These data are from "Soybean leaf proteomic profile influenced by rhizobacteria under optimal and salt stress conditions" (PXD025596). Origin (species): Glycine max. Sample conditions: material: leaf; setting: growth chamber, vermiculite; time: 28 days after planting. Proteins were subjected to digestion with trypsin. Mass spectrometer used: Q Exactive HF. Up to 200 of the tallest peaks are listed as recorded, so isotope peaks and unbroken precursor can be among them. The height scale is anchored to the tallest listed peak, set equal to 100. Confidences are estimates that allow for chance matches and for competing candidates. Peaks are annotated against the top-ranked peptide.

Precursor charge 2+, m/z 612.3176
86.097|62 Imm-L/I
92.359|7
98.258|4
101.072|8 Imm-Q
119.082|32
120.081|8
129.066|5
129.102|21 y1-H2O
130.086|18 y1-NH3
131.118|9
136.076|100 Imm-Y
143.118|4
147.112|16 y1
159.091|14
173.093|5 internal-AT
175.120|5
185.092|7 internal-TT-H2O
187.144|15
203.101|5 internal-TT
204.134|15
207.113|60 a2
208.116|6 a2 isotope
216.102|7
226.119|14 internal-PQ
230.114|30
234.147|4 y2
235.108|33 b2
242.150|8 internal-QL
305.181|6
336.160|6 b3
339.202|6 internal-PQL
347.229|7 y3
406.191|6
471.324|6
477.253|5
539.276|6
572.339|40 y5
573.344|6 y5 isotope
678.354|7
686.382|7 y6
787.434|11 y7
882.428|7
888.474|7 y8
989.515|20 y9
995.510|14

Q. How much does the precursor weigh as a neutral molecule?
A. 1222.621 Da, found by subtracting 1.00728 from the m/z and multiplying the difference by 2.

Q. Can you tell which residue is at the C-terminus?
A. Lysine, K.

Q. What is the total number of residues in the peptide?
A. It contains 11 residues.

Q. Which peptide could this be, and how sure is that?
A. {"YATTTNPQLSK": "secure"}

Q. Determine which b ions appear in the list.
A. b2 and b3.

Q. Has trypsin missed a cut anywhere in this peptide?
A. Zero missed sites.